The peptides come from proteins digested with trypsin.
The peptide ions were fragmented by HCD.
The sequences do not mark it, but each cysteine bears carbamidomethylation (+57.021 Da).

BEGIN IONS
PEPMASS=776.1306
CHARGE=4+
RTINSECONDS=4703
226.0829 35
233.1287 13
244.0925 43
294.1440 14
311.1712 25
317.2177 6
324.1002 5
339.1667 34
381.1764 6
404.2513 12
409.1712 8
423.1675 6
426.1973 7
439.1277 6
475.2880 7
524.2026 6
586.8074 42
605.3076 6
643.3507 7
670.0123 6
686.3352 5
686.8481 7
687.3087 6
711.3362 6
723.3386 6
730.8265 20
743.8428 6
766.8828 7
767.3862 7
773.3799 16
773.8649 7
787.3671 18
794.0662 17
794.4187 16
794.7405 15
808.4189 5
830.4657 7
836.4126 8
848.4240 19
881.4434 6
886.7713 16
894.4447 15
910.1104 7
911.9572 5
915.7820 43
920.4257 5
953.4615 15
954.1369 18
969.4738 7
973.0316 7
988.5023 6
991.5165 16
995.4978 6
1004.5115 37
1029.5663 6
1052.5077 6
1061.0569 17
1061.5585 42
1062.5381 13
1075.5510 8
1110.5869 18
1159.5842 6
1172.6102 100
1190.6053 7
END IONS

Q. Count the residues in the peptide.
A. The peptide has 27 residues.

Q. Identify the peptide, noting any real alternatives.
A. ENLSDYCVLGQRPM(ox)HLPNMNQLASLGK - 0.99

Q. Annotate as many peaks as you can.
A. {"y3": 317.2177, "y4": 404.2513, "y5": 475.2880, "y8": 830.4657, "y10": 1075.5510, "y11": 1172.6102, "y11^2": 586.8074, "y12^2": 643.3507, "y18^2": 1004.5115, "y18^3": 670.0123, "y19^2": 1061.0569, "y20^2": 1110.5869, "y21^2": 1190.6053, "y21^3": 794.0662, "y22^3": 848.4240, "y23^3": 886.7713, "y24^3": 915.7820, "y25^3": 953.4615, "b2": 244.0925, "y18-H2O^2": 995.4978, "b2-H2O": 226.0829, "b3-H2O": 339.1667, "b4-H2O": 426.1973, "internal YC": 324.1002, "internal YCV": 423.1675, "internal DYC": 439.1277, "y19^2+i": 1061.5585}

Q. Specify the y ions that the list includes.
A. y3, y4, y5, y8, y10, y11, y12, y18, y19, y20, y21, y22, y23, y24 and y25.

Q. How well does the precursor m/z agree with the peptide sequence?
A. Taking 776.1296 as the calculated m/z, the error equals +1.3 ppm.

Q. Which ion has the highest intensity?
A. The ion at m/z 1172.6102 is y11, corresponding to the last 11 residues (PNMNQLASLGK), charge 1+.

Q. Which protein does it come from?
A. DNA-binding protein SATB2 (SATB2, Q9UPW6), residues 240 to 266.